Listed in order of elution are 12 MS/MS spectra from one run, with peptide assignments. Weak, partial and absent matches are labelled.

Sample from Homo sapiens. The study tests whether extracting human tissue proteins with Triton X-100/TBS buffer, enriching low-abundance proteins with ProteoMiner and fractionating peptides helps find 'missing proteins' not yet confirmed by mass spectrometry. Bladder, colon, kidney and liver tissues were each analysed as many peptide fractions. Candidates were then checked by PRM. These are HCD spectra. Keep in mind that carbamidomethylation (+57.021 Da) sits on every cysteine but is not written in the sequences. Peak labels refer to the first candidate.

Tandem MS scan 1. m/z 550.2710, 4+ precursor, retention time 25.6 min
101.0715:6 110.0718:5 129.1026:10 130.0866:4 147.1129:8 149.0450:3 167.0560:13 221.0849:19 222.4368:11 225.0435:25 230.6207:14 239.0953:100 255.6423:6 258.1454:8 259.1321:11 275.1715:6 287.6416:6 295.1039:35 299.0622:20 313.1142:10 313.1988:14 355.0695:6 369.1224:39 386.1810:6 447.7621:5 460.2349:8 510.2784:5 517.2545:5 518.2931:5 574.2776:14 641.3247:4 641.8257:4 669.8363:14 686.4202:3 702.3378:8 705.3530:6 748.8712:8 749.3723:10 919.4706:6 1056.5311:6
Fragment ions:
230.6207  b4²⁺
669.8363  y12²⁺
313.1988  b3
574.2776  b6
259.1321  b5²⁺
129.1026  y1-H2O
749.3723  y14²⁺ M+1
147.1129  y1
460.2349  b4
258.1454  y2-NH3
702.3378  b7
748.8712  y14²⁺
919.4706  y8
275.1715  y2
705.3530  y13²⁺
1056.5311  y9
287.6416  b6²⁺
386.1810  b8-H2O²⁺
101.0715  Q immonium
517.2545  b5
510.2784  b6-CH4SO
110.0718  H immonium
130.0866  y1-NH3
641.8257  y11²⁺ M+1
641.3247  y11²⁺
Suggested sequence: RGVM[Oxidation]GGQSAGPQHTEAETIQK (prob. 99%)
Mods: oxidation on M4
Explained intensity: 40%

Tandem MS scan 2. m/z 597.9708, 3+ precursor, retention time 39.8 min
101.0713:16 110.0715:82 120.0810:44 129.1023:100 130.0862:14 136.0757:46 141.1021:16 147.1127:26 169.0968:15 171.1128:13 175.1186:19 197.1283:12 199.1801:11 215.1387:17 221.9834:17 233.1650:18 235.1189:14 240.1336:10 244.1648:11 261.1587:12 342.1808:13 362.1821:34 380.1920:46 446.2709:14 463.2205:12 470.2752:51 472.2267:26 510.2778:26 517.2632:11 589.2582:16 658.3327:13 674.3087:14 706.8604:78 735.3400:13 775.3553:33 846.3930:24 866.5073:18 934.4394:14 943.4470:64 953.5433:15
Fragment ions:
110.0715  H immonium
706.8604  y13²⁺
943.4470  y9
470.2752  internal-PPFK
380.1920  b3
120.0810  F immonium
362.1821  b3-H2O
775.3553  y7
472.2267  y9²⁺
846.3930  y8
215.1387  a2
141.1021  internal-PA-CO
169.0968  internal-PA
674.3087  y6
235.1189  internal-HP
342.1808  internal-PPF
658.3327  y12²⁺
463.2205  y9-H2O²⁺
517.2632  y14³⁺
Suggested sequence: EIHPPFKPATGRPEDT (prob. 90%)
Mods: none
Explained intensity: 58%

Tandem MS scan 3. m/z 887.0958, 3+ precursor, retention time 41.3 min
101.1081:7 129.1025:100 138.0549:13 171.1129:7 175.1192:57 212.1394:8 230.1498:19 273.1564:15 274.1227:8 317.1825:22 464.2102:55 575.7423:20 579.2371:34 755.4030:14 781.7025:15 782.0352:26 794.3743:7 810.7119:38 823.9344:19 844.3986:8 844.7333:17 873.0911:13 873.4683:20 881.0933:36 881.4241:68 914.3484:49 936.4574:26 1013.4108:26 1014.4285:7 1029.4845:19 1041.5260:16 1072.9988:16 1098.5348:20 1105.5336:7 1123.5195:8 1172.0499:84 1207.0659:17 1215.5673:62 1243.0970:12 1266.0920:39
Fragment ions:
1172.0499  y23²⁺
881.4241  precursor-NH3³⁺
1215.5673  y24²⁺
175.1192  y1
464.2102  y4
914.3484  y8
1266.0920  y25²⁺
810.7119  y24³⁺
881.0933  precursor-H2O³⁺
579.2371  y5
1013.4108  y9
782.0352  y23³⁺ M+1
936.4574  y18²⁺
317.1825  b3
873.4683  b18²⁺
575.7423  y10²⁺
1098.5348  b22²⁺
823.9344  b17²⁺
230.1498  b2
1029.4845  y20²⁺
844.7333  y25³⁺ M+1
1072.9988  y21²⁺
781.7025  y23³⁺
755.4030  b16²⁺
212.1394  b2-H2O
1123.5195  y22²⁺
844.3986  y25³⁺
794.3743  y15²⁺
101.1081  a1
171.1129  internal-GI
Suggested sequence: KTSPTSGEGARPGGIIHVYGDDSSDR (prob. 99%)
Mods: none
Explained intensity: 80%

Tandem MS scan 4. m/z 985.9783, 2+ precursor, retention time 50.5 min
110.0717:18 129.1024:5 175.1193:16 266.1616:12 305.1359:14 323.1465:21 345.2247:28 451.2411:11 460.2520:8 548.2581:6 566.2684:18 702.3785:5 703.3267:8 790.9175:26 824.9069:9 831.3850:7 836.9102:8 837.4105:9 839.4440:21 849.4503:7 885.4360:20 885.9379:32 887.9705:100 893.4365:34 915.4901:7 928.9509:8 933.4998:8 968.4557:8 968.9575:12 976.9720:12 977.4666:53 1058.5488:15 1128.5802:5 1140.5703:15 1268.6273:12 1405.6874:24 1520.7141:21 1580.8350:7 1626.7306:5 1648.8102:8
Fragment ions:
977.4666  precursor-NH3²⁺
893.4365  y14²⁺
345.2247  y3
1405.6874  y11
1520.7141  y12
323.1465  b3
566.2684  b5
110.0717  H immonium
175.1193  y1
1140.5703  y9
305.1359  b3-H2O
266.1616  internal-HK
976.9720  precursor-H2O²⁺
1268.6273  y10
451.2411  b4
824.9069  y13²⁺
928.9509  y15²⁺
460.2520  y4
703.3267  b6
1648.8102  y13
831.3850  b7
849.4503  y7
548.2581  b5-H2O
702.3785  y6
1626.7306  b13
Suggested sequence: NAHKDHQYQFLEDAVR (prob. 99%)
Mods: none
Explained intensity: 57%

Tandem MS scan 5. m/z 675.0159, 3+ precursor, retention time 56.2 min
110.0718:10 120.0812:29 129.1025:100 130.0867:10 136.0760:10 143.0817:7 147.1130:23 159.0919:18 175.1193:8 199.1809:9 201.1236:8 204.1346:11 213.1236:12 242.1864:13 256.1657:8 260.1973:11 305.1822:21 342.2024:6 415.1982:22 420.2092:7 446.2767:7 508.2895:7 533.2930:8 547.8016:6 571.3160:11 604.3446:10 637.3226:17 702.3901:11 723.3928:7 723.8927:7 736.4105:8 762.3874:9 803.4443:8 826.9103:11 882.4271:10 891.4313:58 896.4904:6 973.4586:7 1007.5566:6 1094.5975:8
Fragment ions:
129.1025  y1-H2O
891.4313  y16²⁺
120.0812  F immonium
147.1130  y1
305.1822  y3
637.3226  y17³⁺
242.1864  b2
204.1346  y2
826.9103  y15²⁺
130.0867  y1-NH3
882.4271  y16-H2O²⁺
762.3874  y14²⁺
533.2930  y5
420.2092  y4
Suggested sequence: LKEEFDRLDSSAVLDTGK (prob. 90%)
Mods: none
Explained intensity: 58%

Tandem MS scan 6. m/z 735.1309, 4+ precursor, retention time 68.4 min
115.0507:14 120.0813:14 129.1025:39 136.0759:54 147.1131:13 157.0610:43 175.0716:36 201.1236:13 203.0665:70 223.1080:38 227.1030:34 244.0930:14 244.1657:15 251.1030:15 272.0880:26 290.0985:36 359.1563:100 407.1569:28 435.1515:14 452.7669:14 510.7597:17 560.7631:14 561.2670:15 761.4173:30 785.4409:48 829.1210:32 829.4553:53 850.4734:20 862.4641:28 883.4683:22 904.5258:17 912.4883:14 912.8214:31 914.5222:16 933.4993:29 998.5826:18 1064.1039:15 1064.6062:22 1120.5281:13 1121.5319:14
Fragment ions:
359.1563  y3
203.0665  b2
136.0759  Y immonium
829.4553  y22³⁺ M+1
785.4409  y21³⁺
223.1080  internal-SY-CO
175.0716  a2
290.0985  b3
227.1030  internal-PE
829.1210  y22³⁺
912.8214  y24³⁺ M+1
272.0880  b3-H2O
850.4734  y15²⁺
510.7597  y9²⁺
914.5222  y16²⁺
251.1030  internal-SY
244.0930  y2-H2O
912.4883  y24³⁺
435.1515  b4-H2O
115.0507  y1-H2O
Suggested sequence: SDSYMGLDQIKPLKLEVHEAKPVPEN (prob. 90%)
Mods: none
Explained intensity: 62%

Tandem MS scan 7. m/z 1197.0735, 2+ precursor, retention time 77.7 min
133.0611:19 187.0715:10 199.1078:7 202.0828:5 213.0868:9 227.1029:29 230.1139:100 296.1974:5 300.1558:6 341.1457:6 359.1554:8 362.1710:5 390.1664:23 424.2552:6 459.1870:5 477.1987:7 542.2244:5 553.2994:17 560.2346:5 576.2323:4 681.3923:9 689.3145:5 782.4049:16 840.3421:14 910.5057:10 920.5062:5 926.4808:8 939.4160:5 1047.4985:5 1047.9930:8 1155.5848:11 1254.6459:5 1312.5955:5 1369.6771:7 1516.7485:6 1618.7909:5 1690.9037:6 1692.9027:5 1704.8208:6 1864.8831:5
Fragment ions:
230.1139  y2
227.1029  internal-PE
390.1664  internal-PEY
133.0611  y1
553.2994  internal-PVVQE
782.4049  y7
1155.5848  y10
187.0715  b2
910.5057  y8
213.0868  y2-NH3
359.1554  y3
1047.9930  y18²⁺ M+1
199.1078  internal-PE-CO
477.1987  internal-PEYS
1369.6771  y12
300.1558  b3
1516.7485  y13
341.1457  y3-H2O
1704.8208  y15
424.2552  internal-PVVQ
362.1710  internal-FDV
689.3145  b6
1254.6459  y11
1047.4985  y18²⁺
296.1974  internal-PVV
Suggested sequence: DALPEYSTFDVNMKPVVQEPN (prob. 99%)
Mods: none
Explained intensity: 79%

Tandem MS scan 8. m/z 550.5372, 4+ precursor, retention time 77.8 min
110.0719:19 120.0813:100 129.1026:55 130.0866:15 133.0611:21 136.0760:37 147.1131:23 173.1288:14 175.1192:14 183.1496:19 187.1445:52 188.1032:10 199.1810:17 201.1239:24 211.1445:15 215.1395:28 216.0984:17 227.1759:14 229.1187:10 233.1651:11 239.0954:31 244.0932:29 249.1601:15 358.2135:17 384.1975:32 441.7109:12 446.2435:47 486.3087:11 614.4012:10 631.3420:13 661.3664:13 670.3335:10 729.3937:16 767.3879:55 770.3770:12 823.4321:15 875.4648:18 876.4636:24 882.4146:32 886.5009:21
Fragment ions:
120.0813  F immonium
129.1026  y1-H2O
767.3879  y7
187.1445  internal-TI-CO
446.2435  y4
384.1975  y7²⁺
882.4146  y8
244.0932  b2
215.1395  internal-TI
201.1239  y2-NH3
876.4636  b7
147.1131  y1
183.1496  internal-PI-CO
110.0719  H immonium
216.0984  a2
358.2135  internal-PIF
729.3937  b6
130.0866  y1-NH3
211.1445  internal-PI
441.7109  y8²⁺
486.3087  internal-FKPI
670.3335  y6
229.1187  internal-ID
Suggested sequence: N[Deamidated]QFKPIFLNTIDPSHPMAK (prob. 65%); NQ[Deamidated]FKPIFLNTIDPSHPMAK (prob. 25%)
The site of the modification is ambiguous.

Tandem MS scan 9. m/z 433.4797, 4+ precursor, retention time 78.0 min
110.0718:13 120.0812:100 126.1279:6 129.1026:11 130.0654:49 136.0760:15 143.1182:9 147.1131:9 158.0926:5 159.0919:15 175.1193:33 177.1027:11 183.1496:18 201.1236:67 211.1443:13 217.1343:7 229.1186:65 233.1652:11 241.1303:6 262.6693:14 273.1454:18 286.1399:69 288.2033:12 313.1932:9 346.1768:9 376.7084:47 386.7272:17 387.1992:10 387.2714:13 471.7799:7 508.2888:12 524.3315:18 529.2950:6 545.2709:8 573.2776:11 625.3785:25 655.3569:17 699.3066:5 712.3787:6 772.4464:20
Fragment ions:
120.0812  F immonium
286.1399  internal-DGL
175.1193  y1
625.3785  y5
772.4464  y6
524.3315  y4
386.7272  y6²⁺
159.0919  W immonium
262.6693  y4²⁺
387.2714  y3
110.0718  H immonium
288.2033  y2
573.2776  b4
387.1992  b3
313.1932  y5²⁺
471.7799  y8²⁺
529.2950  y9²⁺
241.1303  b2-NH3
158.0926  y1-NH3
Suggested sequence: TREWTDGLFTHVLR (prob. 99%)
Mods: none
Explained intensity: 49%

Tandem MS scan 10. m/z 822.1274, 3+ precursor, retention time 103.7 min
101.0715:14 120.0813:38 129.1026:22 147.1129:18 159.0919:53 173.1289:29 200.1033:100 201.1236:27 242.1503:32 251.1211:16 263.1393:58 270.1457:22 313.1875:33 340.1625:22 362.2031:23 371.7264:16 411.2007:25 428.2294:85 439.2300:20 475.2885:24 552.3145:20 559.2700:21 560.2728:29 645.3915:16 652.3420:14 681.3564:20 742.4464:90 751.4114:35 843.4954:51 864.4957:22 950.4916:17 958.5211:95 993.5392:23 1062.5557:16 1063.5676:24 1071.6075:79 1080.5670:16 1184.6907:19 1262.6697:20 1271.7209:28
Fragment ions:
200.1033  b2
958.5211  y10
742.4464  y8
1071.6075  y11
843.4954  y9
751.4114  b7
313.1875  b3
242.1503  internal-QL
1271.7209  y13
201.1236  y2-NH3
475.2885  y5
993.5392  b9
362.2031  y4
129.1026  y1-H2O
864.4957  b8
340.1625  internal-PNQ
681.3564  internal-PNQVLE
1262.6697  b12-H2O
439.2300  internal-PNQV
552.3145  internal-PNQVL
1184.6907  y12
147.1129  y1
371.7264  y8²⁺
645.3915  y7
1080.5670  b10
1062.5557  b10-H2O
101.0715  Q immonium
652.3420  b6
Suggested sequence: AQLPNQVLESISIIDTPGILSGAK (prob. 99%)
Mods: none
Explained intensity: 69%

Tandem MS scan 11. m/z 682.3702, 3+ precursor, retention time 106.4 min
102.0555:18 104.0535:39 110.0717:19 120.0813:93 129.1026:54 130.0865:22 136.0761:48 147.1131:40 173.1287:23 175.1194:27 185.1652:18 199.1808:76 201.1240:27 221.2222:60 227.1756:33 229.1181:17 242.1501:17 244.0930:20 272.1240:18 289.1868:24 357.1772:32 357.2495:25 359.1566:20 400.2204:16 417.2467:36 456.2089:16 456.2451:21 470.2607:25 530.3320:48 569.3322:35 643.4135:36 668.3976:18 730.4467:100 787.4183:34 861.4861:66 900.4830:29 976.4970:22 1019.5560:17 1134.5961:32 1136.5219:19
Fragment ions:
730.4467  y7
199.1808  internal-LI-CO
861.4861  y8
129.1026  y1-H2O
530.3320  y5
147.1131  y1
104.0535  M immonium
417.2467  y4
643.4135  y6
569.3322  b6
227.1756  internal-LI
357.1772  b4
900.4830  y18-H2O²⁺
201.1240  y2-NH3
470.2607  b5
289.1868  y3
130.0865  y1-NH3
359.1566  internal-SGVD
244.0930  internal-GGE
668.3976  b7
102.0555  E immonium
272.1240  internal-GVD
242.1501  internal-IQ
1019.5560  y10
400.2204  y4-NH3
Suggested sequence: LGGELVVSGVDSAMSLIQAAK (prob. 99%)
Mods: none
Explained intensity: 64%

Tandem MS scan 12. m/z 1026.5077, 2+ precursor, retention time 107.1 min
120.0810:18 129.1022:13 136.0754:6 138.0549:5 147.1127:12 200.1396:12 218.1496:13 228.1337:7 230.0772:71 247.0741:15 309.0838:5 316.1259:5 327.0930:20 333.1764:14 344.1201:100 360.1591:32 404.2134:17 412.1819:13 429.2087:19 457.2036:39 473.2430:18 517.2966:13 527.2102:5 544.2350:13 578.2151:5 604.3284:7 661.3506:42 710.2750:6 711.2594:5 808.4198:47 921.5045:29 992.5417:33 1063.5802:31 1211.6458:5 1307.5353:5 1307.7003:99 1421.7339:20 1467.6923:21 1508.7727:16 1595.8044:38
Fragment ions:
344.1201  b3
1307.7003  y13
230.0772  b2
808.4198  y8
661.3506  y7
457.2036  b4
1595.8044  y16
992.5417  y10
1063.5802  y11
921.5045  y9
1421.7339  y14
327.0930  b3-NH3
429.2087  a4
120.0810  F immonium
404.2134  y4
1508.7727  y15
333.1764  y3
129.1022  y1-H2O
218.1496  y2
517.2966  y5
544.2350  b5
147.1127  y1
200.1396  y2-H2O
604.3284  y6
228.1337  internal-NI
316.1259  a3
527.2102  b5-NH3
Suggested sequence: NN[Deamidated]NISSNPFAALFGSLADAK (prob. 55%); N[Deamidated]NNISSNPFAALFGSLADAK (prob. 40%)
The site of the modification is ambiguous.